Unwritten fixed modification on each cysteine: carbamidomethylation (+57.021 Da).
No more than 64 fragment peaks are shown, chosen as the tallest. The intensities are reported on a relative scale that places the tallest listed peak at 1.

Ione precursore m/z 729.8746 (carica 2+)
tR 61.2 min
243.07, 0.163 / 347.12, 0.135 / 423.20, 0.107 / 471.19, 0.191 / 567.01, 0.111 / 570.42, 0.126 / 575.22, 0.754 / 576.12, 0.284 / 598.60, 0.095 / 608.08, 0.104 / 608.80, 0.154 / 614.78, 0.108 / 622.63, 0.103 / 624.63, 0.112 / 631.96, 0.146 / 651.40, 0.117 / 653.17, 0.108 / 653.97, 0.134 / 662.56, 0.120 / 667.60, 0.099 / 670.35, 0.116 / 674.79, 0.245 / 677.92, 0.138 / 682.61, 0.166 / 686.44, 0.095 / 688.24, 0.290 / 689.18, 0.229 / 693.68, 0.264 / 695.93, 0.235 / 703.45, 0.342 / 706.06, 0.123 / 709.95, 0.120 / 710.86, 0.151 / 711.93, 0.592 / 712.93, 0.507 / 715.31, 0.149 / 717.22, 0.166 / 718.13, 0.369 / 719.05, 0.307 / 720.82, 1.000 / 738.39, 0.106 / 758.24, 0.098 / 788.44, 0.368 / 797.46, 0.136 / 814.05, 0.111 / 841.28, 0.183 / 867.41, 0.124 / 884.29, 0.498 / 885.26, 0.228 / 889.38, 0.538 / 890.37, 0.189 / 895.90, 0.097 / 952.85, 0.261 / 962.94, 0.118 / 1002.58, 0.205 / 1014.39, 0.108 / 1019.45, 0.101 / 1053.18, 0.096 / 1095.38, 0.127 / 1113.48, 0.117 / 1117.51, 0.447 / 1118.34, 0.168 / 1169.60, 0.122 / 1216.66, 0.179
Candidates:
1. IEVDLTNVDIGDR - 99%
Chemical formula: C61H103N17O24; Monoisotopic mass: 1457.7362 Da; Precursor mass error: -1.1 ppm; Share of listed intensity explained: 42%; Cleavages seen: 8 of 12; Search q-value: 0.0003; Stretches of unproven order: I1-E2, N7-V8, D9-I10, D12-R13
Peak annotations:
720.82 precursor-H2O++
575.22 y5+
889.38 y8+
884.29 b8+
1117.51 y10+
788.44 y7+
576.12 y5+ isotope
885.26 b8+ isotope
1002.58 y9+
890.37 y8+ isotope
1216.66 y11+
1118.34 y10+ isotope
243.07 b2+
608.80 y11++
347.12 y3+
570.42 b5+
867.41 b8-NH3+
1169.60 b11+

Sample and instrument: Protease used: trypsin. These are CID spectra. Low-resolution MS/MS; allow 0.5 m/z on fragment masses.